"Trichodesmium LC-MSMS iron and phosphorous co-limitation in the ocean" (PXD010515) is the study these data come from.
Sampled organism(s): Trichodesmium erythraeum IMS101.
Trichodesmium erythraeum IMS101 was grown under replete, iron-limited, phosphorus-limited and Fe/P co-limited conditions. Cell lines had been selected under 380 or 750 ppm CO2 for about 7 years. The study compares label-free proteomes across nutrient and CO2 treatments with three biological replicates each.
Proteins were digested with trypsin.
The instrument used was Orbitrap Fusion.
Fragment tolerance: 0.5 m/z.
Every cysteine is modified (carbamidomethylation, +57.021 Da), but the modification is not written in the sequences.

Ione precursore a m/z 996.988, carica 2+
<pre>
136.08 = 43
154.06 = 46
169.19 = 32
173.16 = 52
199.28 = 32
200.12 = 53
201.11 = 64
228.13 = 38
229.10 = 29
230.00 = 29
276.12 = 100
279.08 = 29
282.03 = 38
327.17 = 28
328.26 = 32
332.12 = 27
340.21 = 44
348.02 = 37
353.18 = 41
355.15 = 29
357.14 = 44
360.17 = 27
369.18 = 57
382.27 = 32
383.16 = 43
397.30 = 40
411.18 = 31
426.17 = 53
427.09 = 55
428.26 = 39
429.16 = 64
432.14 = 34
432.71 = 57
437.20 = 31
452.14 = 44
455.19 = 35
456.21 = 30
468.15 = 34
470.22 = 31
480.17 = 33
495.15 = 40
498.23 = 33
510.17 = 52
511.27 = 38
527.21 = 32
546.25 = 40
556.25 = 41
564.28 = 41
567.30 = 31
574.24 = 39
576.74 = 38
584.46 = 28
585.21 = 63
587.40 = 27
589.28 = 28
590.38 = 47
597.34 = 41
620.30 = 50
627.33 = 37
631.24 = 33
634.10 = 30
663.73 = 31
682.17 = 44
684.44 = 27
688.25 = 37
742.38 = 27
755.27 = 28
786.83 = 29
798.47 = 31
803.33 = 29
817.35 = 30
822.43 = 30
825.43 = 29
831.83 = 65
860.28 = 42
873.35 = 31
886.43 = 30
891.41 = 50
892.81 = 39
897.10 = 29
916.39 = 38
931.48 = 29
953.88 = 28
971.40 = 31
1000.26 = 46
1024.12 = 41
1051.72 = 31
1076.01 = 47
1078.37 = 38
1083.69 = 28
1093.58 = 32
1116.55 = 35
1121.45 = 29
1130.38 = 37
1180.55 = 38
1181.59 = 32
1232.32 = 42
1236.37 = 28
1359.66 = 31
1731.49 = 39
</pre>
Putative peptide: DIVQEVESLVEIESM(ox)EK [good]
PTMs: oxidation on M15; Explained intensity: 12%; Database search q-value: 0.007; Taxon: Trichodesmium erythraeum; Neutral mass: 1991.961 Da
Fragment annotation:
  201.11 a2
  276.12 y2
  328.26 b3
  510.17 y4
  567.30 b5-H2O
  585.21 b5
  684.44 b6
  1093.58 y9
  1180.55 y10
  1181.59 y10 M+1